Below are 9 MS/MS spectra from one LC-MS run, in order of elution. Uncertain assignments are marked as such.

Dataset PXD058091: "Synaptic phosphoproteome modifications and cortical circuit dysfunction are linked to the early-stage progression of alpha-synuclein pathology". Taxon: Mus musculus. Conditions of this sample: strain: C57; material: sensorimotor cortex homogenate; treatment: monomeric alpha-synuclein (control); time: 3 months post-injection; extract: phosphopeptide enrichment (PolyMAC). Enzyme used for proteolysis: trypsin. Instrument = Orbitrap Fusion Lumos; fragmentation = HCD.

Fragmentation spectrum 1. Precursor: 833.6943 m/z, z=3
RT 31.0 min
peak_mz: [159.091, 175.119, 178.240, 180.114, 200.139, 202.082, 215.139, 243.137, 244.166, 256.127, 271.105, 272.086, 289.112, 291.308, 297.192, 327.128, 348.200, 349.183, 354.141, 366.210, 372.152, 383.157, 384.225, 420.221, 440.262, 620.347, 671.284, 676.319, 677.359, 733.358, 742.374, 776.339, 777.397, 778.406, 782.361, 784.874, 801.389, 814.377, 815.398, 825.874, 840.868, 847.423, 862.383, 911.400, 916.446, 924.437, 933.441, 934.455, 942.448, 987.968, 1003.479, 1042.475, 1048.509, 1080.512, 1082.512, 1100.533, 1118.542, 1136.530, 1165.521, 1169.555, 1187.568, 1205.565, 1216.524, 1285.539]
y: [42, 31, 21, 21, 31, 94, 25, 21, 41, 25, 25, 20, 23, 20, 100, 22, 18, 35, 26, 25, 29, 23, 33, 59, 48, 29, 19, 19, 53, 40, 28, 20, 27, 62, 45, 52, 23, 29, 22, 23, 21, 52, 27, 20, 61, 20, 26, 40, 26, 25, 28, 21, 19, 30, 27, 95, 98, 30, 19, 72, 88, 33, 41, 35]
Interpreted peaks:
  175.119 y1+ +R
  349.183 y3+ +SS
  420.221 y4+ +A
  677.359 y7+ +GSI
  778.406 y8+ +T
  1216.524 y12+
  202.082 b2+ +SN
  289.112 b3+ +S
  847.423 y9-H3PO4+
  934.455 y10-H3PO4+
  1118.542 y12-H3PO4+
  1285.539 y13-H2O+
  271.105 b3-H2O+
  272.086 b3-NH3+
  372.152 b4-H2O+
  297.192 PAK internal
  384.225 PAKS internal
Peptide call: SNSTETLS[+79.9663]PAKSPSSS[+79.9663]TGSIASSR
Confidence in the match: 0.45
Also possible: SNSTETLSPAKS[+79.9663]PSSS[+79.9663]TGSIASSR [0.25]; SNSTET[+79.9663]LSPAKSPSSS[+79.9663]TGSIASSR [0.10]
The doubt is over which residue is modified.

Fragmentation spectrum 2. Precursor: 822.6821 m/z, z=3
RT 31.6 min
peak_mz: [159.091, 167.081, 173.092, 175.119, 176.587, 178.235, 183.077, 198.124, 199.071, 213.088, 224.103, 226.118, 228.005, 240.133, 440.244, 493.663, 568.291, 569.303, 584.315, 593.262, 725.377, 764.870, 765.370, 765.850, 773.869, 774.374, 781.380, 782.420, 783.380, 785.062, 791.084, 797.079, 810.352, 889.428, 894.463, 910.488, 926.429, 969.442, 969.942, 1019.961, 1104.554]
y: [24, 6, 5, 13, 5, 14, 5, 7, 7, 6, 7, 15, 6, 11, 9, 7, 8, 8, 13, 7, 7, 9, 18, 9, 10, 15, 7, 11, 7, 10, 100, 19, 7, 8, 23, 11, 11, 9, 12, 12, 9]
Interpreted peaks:
  175.119 y1+ +R
  440.244 y3+ +HQ
  568.291 y4+ +Q
  782.420 y6+ +TI
  910.488 y7+ +Q
  569.303 y9++ +NI
  159.091 imm W
Peptide call: GSWTS[+79.9663]C[+57.0215]SSGSHDNIQTIQHQR
Confidence in the match: 0.20
Also possible: GSWTSC[+57.0215]SSGS[+79.9663]HDNIQTIQHQR [0.15]; GSWT[+79.9663]SC[+57.0215]SSGSHDNIQTIQHQR [0.15]; GS[+79.9663]WTSC[+57.0215]SSGSHDNIQTIQHQR [0.15]
The doubt is over which residue is modified.

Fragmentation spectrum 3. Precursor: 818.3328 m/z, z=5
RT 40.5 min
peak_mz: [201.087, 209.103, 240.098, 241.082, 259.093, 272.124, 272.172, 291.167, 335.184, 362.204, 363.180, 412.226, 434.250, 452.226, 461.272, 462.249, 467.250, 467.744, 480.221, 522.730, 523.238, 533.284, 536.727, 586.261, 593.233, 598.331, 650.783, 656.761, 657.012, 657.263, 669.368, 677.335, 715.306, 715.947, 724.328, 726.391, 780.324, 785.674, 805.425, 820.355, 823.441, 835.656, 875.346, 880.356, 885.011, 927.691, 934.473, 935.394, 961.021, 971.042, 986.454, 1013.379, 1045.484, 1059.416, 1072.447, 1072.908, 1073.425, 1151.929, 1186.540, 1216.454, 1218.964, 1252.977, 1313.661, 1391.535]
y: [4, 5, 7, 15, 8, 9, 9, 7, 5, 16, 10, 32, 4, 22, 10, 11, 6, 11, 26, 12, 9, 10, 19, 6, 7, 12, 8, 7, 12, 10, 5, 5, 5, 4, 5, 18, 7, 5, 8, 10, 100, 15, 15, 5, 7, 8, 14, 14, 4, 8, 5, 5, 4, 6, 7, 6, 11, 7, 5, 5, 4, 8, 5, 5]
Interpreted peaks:
  291.167 y3+ +GSK
  362.204 y4+ +A
  461.272 y5+ +V
  598.331 y6+ +H
  669.368 y7+ +A
  335.184 y7++
  726.391 y8+ +G
  823.441 y9+ +P
  412.226 y9++
  272.124 b3+ +AAE
  480.221 b5+ +AH
  820.355 b8+ +PQD
  935.394 b9+ +D
  1072.447 b10+ +H
  536.727 b10++
  586.261 b11++ +V
  650.783 b12++ +E
  715.306 b13++ +E
  1059.416 b18++
  805.425 y9-H2O+
  934.473 y10-NH3+
  467.250 y10-H2O++
  467.744 y10-NH3++
  1252.977 b22-H3PO4++
  452.226 a5+
  201.087 AE internal
  209.103 AH internal
  241.082 EE-H2O internal
  259.093 EE internal
  363.180 HPQ internal
  462.249 PGAHV internal
  533.284 PGAHVA internal
  593.233 PQDDH internal
Peptide call: AAEAHPQDDHVEEEC[+57.0215]FHDC[+57.0215]SAS[+79.9663]FEEEQPGAHVAGSK
Confidence in the match: 0.50
Also possible: AAEAHPQDDHVEEEC[+57.0215]FHDC[+57.0215]S[+79.9663]ASFEEEQPGAHVAGSK [0.40]
The doubt is over which residue is modified.

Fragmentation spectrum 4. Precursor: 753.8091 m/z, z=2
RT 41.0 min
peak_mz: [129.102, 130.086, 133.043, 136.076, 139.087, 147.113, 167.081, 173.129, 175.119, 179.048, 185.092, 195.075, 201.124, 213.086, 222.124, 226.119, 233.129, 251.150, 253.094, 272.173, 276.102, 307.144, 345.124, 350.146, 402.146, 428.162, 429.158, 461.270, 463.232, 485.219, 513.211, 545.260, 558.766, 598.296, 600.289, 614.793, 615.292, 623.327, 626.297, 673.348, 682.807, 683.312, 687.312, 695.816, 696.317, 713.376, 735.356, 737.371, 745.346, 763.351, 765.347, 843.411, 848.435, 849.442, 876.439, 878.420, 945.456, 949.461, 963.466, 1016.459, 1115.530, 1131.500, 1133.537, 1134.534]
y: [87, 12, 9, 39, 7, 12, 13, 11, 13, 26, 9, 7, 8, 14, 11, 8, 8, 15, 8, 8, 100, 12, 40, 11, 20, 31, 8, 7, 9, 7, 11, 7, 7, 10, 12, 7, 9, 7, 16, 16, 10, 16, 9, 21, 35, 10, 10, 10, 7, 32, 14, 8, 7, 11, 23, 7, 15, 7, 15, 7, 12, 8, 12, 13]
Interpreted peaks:
  179.048 y1+ +C[+57.0215]
  276.102 y2+ +P
  513.211 b4+
  626.297 b5+ +L
  763.351 b6+ +H
  876.439 b7+ +I
  963.466 b8+ +S
  345.124 y3-H3PO4+
  745.346 b6-H2O+
  945.456 b8-H2O+
  1133.537 b10-H3PO4+
  233.129 a2+
  598.296 a5+
  735.356 a6+
  350.146 PDH internal
  463.232 PDHL internal
  600.289 PDHLH internal
  713.376 PDHLHI internal
  133.043 imm C(cam)
  136.076 imm Y
  1134.534 b10-H3PO4+ M+1
Peptide call: YPDHLHISTS[+79.9663]PC[+57.0215]
Confidence in the match: 0.80
Also possible: YPDHLHIST[+79.9663]SPC[+57.0215] [0.15]
The doubt is over which residue is modified.

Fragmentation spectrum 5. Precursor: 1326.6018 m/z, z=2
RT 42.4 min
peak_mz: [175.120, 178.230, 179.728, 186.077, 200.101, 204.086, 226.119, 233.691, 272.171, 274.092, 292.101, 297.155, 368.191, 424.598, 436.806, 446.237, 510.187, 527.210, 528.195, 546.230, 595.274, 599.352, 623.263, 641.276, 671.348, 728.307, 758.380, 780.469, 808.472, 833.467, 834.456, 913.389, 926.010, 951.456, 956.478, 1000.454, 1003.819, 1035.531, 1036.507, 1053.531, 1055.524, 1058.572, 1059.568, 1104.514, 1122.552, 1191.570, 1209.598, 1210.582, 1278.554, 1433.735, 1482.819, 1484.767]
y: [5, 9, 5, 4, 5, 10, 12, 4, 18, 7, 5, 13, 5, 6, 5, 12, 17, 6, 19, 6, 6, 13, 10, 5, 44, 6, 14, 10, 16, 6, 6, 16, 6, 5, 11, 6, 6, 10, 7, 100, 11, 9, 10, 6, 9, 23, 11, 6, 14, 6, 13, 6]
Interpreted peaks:
  175.120 y1+ +R
  272.171 y2+ +P
  446.237 y4+ +SS
  671.348 y6+ +PQ
  758.380 y7+ +S
  956.478 y9+ +PT
  1053.531 y10+ +P
  200.101 b2+ +QA
  1035.531 y10-H2O+
  1036.507 y10-NH3+
  1122.552 y11-H3PO4+
  1209.598 y12-H3PO4+
  527.210 b5-H2O+
  528.195 b5-NH3+
  641.276 b6-NH3+
  728.307 b7-NH3+
  913.389 b9-NH3+
  226.119 PQ internal
Peptide call: QAEDTISNASSQLSS[+79.9663]PPTSPQSSPR
Confidence in the match: 0.85
Molecular formula: C104H171N32O47P | Bond coverage: 8 of 24

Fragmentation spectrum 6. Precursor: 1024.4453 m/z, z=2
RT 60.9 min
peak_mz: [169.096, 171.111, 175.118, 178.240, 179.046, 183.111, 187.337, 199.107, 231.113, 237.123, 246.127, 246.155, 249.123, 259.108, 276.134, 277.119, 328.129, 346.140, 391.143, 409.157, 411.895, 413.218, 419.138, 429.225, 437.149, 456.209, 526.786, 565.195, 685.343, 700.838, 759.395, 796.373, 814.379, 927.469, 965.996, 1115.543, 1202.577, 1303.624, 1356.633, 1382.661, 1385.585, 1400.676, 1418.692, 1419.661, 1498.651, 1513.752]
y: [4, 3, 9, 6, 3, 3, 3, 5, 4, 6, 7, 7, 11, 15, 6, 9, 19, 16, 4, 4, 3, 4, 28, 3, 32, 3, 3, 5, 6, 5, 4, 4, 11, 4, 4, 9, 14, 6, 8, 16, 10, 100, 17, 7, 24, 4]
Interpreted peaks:
  175.118 y1+ +R
  246.155 y2+ +A
  1498.651 y13+
  277.119 b2+ +EF
  437.149 b3+ +C[+57.0215]
  429.225 y4-H3PO4+
  685.343 y6-H3PO4+
  814.379 y7-H3PO4+
  927.469 y8-H3PO4+
  1115.543 y10-H3PO4+
  1202.577 y11-H3PO4+
  1303.624 y12-H3PO4+
  1400.676 y13-H3PO4+
  700.838 y13-H3PO4++
  1513.752 y14-H3PO4+
  259.108 b2-H2O+
  419.138 b3-H2O+
  249.123 a2+
  409.157 a3+
  171.111 PT-CO internal
  199.107 PT internal
Peptide call: EFC[+57.0215]IPTSSTIEQQNS[+79.9663]AR
Confidence in the match: 0.99
Molecular formula: C81H131N24O34PS | Bond coverage: 5 of 16

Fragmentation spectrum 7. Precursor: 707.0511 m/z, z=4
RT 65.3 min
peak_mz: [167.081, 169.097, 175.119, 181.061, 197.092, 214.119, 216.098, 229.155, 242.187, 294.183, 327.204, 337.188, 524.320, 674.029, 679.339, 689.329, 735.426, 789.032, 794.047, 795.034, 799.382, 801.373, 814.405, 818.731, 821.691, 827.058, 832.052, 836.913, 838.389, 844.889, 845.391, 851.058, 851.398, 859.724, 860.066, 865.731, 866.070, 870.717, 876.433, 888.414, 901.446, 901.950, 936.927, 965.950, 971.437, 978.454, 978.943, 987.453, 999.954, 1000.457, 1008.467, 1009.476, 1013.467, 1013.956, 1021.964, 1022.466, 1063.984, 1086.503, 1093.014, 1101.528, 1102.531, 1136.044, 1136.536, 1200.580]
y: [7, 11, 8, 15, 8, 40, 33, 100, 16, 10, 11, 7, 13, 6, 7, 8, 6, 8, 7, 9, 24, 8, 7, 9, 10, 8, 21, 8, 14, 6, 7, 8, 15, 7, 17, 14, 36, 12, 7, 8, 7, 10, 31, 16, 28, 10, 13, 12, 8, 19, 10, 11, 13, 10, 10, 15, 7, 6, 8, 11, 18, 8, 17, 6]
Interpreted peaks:
  294.183 y2+ +FK
  799.382 y6+
  821.691 y20+++
  870.717 y21+++ +F
  216.098 b2+ +SQ
  845.391 y14-H3PO4++
Peptide call: SQFSESESRS[+79.9663]PLEEESHSTWMFK
Confidence in the match: 0.35
Also possible: SQFSESESRSPLEEES[+79.9663]HSTWMFK [0.10]; SQFS[+79.9663]ESESRSPLEEESHSTWMFK [0.05]
The doubt is over which residue is modified.

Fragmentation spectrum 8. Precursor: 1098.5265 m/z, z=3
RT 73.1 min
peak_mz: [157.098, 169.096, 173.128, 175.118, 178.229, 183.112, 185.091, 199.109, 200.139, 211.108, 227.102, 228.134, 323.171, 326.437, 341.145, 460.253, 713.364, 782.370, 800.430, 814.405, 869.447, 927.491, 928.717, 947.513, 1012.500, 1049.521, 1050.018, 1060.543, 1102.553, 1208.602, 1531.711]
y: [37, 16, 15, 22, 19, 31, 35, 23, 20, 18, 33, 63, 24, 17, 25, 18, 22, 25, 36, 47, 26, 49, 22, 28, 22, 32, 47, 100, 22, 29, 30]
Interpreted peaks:
  175.118 y1+ +R
  460.253 y4+ +PTS
  814.405 y7+ +PQE
  927.491 y8+ +L
  869.447 y15++
  1060.543 y19++
  185.091 b2+ +SP
  782.370 b8+
  157.098 a2+
  341.145 PDQ internal
Peptide call: SPPDQSAVPNT[+79.9663]PPSTPVKLEEDLPQEPTSR
Confidence in the match: 0.80

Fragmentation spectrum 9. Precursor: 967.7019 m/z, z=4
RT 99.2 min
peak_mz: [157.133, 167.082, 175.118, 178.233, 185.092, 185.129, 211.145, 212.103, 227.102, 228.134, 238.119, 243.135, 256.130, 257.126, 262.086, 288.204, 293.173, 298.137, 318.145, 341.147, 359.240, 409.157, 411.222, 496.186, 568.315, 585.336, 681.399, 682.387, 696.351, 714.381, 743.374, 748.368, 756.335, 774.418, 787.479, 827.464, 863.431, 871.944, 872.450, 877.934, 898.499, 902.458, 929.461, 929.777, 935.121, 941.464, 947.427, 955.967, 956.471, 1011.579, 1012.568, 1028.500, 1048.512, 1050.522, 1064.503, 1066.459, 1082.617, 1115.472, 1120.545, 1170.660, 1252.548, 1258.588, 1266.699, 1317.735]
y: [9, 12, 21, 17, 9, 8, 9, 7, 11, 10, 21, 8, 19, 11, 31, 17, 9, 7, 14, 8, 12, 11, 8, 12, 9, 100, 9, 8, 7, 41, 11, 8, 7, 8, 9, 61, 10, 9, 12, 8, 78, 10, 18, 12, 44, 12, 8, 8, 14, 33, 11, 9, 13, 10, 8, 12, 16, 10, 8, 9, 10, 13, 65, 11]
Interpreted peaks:
  175.118 y1+ +R
  288.204 y2+ +L
  359.240 y3+ +A
  585.336 y5+ +PE
  293.173 y5++
  714.381 y6+ +E
  827.464 y7+ +L
  898.499 y8+ +A
  1011.579 y9+ +L
  1082.617 y10+ +A
  1266.699 y12+ +PS
  262.086 b2+ +TC[+57.0215]
  409.157 b3+ +F
  496.186 b4+ +S
  568.315 y5-NH3+
  1252.548 b22-H3PO4++
  157.133 AL-CO internal
  167.082 SP-H2O internal
  185.092 SP internal
  185.129 AL internal
  211.145 PL internal
  227.102 EP internal
  228.134 VQ internal
  238.119 SPA-H2O internal
  243.135 LE internal
  256.130 SPA internal
  257.126 QQ internal
  298.137 PEA internal
  411.222 ALEP internal
Peptide call: TC[+57.0215]FSPAS[+79.9663]DGS[+79.9663]DFTFLRPLSVQQPSALALEPEALR
Confidence in the match: 0.15
Also possible: TC[+57.0215]FSPAS[+79.9663]DGSDFTFLRPLS[+79.9663]VQQPSALALEPEALR [0.15]; TC[+57.0215]FSPASDGS[+79.9663]DFTFLRPLS[+79.9663]VQQPSALALEPEALR [0.10]; TC[+57.0215]FSPAS[+79.9663]DGSDFT[+79.9663]FLRPLSVQQPSALALEPEALR [0.10]
The doubt is over which residue is modified.